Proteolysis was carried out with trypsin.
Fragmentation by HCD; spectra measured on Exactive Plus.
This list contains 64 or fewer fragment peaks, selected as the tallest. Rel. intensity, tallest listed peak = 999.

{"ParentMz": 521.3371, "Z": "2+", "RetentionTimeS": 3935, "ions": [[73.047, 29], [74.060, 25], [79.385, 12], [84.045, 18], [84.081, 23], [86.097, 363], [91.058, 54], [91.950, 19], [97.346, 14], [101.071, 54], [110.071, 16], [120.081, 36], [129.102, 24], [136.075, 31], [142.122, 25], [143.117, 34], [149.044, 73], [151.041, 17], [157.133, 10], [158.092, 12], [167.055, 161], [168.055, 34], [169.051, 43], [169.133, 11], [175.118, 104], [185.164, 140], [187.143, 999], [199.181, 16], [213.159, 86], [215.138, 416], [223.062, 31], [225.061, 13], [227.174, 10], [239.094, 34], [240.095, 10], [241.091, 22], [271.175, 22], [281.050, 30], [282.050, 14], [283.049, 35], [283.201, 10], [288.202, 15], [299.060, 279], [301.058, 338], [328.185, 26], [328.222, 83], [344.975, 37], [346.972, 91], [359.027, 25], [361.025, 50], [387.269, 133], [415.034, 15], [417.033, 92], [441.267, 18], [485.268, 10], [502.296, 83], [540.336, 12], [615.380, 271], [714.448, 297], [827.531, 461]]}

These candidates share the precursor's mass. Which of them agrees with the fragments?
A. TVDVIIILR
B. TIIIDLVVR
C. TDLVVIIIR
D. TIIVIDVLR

The answer is TIIVIDVLR, option D. In terms of matched b and y ions, the counts are 2 for A, 5 for B, 2 for C and 9 for D.

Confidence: firm, 99%
Peak annotations: 175.118 (y1), 288.202 (y2), 387.269 (y3), 502.296 (y4), 615.380 (y5), 714.448 (y6), 827.531 (y7), 215.138 (b2), 328.222 (b3), 158.092 (y1-NH3), 271.175 (y2-NH3), 485.268 (y4-NH3), 74.060 (a1), 187.143 (a2), 185.164 (int. IV-CO), 199.181 (int. II-CO), 213.159 (int. IV), 227.174 (int. II), 328.185 (int. VID), 441.267 (int. IVID), 86.097 (immonium L/I)